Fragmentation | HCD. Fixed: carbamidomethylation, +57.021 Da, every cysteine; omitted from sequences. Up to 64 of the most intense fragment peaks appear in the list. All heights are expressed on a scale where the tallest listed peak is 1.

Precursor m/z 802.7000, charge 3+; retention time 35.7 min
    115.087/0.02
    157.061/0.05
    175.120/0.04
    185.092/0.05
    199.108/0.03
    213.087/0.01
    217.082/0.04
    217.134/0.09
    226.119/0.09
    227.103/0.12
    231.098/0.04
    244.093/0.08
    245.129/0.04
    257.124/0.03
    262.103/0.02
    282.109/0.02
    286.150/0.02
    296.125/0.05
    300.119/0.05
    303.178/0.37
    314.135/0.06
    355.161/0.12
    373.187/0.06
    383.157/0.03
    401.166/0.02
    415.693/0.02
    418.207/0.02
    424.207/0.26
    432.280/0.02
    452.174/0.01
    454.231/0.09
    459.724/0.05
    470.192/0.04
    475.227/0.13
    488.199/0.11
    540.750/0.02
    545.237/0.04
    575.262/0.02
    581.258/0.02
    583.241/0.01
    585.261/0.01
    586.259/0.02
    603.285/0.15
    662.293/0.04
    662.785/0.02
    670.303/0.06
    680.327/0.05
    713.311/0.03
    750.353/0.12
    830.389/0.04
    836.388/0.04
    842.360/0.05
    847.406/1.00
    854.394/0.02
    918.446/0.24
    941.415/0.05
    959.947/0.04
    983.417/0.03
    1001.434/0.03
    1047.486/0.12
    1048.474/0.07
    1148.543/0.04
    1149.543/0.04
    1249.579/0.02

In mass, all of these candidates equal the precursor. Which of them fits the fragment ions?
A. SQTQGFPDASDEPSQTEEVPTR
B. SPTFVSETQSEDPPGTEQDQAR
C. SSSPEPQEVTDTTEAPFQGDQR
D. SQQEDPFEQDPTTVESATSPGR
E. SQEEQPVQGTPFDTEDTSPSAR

Chosen: C (SSSPEPQEVTDTTEAPFQGDQR). How many b and y ions match? 1 for A, 5 for B, 19 for C, 1 for D and 2 for E.

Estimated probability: 0.90
Annotation: 157.061: b2-H2O, 175.120: y1, 185.092: internal SP, 199.108: internal PE-CO, 213.087: internal TE-H2O, 217.082: internal TD, 217.134: internal PF-CO, 226.119: internal PQ, 227.103: internal PE, 231.098: internal TE, 244.093: b3-H2O, 245.129: internal PF, 262.103: b3, 286.150: y2-NH3, 296.125: internal SPE-H2O, 303.178: y2, 314.135: internal SPE, 355.161: internal EPQ, 373.187: internal PFQ, 401.166: internal SSPE, 415.693: y7-NH3 2+, 418.207: y3, 424.207: y7 2+, 454.231: internal PQEV, 459.724: y8 2+, 470.192: b5-H2O, 475.227: y4, 488.199: b5, 545.237: internal PFQGD, 581.258: internal PEPQE, 586.259: y5-NH3, 603.285: y5, 670.303: internal PQEVTD, 680.327: internal PEPQEV, 713.311: b7, 750.353: y6, 830.389: y7-NH3, 842.360: b8, 847.406: y7, 918.446: y8, 941.415: b9, 959.947: y17 2+, 1047.486: y9, 1148.543: y10, 1149.543: y10 13C, 1249.579: y11